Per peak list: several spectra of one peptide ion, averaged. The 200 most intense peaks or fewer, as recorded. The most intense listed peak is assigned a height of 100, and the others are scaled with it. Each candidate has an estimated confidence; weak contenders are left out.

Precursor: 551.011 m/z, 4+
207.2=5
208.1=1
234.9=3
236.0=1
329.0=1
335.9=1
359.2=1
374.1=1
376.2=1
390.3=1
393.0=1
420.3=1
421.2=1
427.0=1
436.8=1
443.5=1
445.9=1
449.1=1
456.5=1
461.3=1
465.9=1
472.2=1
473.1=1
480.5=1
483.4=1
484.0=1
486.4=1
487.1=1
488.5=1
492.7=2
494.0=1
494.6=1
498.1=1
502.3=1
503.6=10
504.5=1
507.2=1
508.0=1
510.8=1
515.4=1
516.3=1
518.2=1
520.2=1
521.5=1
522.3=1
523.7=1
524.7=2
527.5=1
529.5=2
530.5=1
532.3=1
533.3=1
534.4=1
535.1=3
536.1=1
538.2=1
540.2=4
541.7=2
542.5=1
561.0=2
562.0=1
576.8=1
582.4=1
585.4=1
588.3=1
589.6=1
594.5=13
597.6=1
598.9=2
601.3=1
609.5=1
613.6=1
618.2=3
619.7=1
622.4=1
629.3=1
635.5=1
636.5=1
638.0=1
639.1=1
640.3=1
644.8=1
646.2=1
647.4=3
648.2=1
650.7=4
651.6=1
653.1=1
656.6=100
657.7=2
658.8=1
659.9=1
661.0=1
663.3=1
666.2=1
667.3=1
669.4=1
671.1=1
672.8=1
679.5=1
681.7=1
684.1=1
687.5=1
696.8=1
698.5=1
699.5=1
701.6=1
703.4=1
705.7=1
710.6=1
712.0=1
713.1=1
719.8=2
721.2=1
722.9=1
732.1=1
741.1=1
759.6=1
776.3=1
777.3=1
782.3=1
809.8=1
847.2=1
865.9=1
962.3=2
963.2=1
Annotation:
207.2: a2
234.9: b2
503.6: y9 2+
540.2: y14 3+
541.7: b8 2+
594.5: y15 3+
598.9: b9 2+
618.2: y11 2+
647.4: b10 2+
656.6: y16 3+
Candidate sequences:
- SFWYHNMDDPEGHLIIAR, 90%
Modifications: none | Elemental formula: C100H141N27O28S | Share of listed intensity explained: 66% | Source protein: Biotinidase (Btd, Q5FVF9) | Taxon: Rattus norvegicus | Residues whose order the peaks leave open: S1-F2, H5-M7, E11-R18

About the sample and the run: The sample analysed here came from Rattus norvegicus. Fragmentation type: CID. The fragment scans are low resolution (about ±0.5 m/z).